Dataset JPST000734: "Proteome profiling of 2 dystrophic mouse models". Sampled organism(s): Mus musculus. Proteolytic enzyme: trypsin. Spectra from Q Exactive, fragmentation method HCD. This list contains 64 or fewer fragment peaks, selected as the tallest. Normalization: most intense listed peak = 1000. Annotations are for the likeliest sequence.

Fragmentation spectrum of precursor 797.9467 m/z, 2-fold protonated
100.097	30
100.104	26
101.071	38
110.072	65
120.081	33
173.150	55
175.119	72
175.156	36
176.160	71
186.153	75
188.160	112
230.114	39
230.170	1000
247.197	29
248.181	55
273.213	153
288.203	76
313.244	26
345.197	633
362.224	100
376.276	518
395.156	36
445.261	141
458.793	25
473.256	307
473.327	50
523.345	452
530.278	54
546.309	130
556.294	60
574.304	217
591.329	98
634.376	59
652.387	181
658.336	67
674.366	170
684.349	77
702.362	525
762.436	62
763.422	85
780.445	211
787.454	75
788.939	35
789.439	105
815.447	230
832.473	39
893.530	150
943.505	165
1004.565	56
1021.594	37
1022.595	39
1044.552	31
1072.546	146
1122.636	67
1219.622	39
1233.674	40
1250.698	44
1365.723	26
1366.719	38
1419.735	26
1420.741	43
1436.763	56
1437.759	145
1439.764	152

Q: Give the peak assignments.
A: imm. Q (101.071), imm. F (120.081), internal-QT (230.114), whole tag (230.170), b1 (345.197), y1 (376.276), a2 (445.261), b2 (473.256), y2 (523.345), a3 (546.309), b3-H2O (556.294), b3 (574.304), y3-H2O (634.376), y3 (652.387), a4 (674.366), b4-H2O (684.349), b4 (702.362), y4-H2O (762.436), y4-NH3 (763.422), y4 (780.445), a5 (787.454), parent-H2O 2+ (788.939), parent-NH3 2+ (789.439), b5 (815.447), y5 (893.530), b6 (943.505), y6-NH3 (1004.565), y6 (1021.594), y6 13C (1022.595), a7 (1044.552), b7 (1072.546), y7 (1122.636), b8 (1219.622), y8-NH3 (1233.674), y8 (1250.698)

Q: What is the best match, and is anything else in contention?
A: [+229.1629]-DQTQIQEFK[+229.1629] (confidence 99%)